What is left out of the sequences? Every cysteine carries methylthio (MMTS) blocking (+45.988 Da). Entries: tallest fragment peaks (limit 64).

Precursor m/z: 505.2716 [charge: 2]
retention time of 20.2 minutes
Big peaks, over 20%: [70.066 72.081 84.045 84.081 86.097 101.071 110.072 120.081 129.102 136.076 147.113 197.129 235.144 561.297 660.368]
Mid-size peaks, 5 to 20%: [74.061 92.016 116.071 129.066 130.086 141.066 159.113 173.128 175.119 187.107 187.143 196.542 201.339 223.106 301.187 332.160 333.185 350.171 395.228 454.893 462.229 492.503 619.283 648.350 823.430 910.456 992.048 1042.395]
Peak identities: y1 +R 175.119; y3 +SA 333.185; y4 +E 462.229; y5 +V 561.297; y6 +V 660.368; y7 +Y 823.430; y8 +S 910.456; b2 +VS 187.107; b3 +Y 350.171; y4-NH3^2 223.106; b3-H2O 332.160; a2 159.113; immonium V 72.081; immonium E-H2O 84.045; immonium Y 136.076
Possible peptides:
1) VSYVVESAR	very high
Modified residues: none
Precursor mass error: +4.6 ppm
Share of listed intensity explained: 40%
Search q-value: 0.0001
Measured neutral mass: 1008.529 Da
Order not shown by the fragments: S7-A8

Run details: Digestion was done with trypsin. MS used: Q Exactive.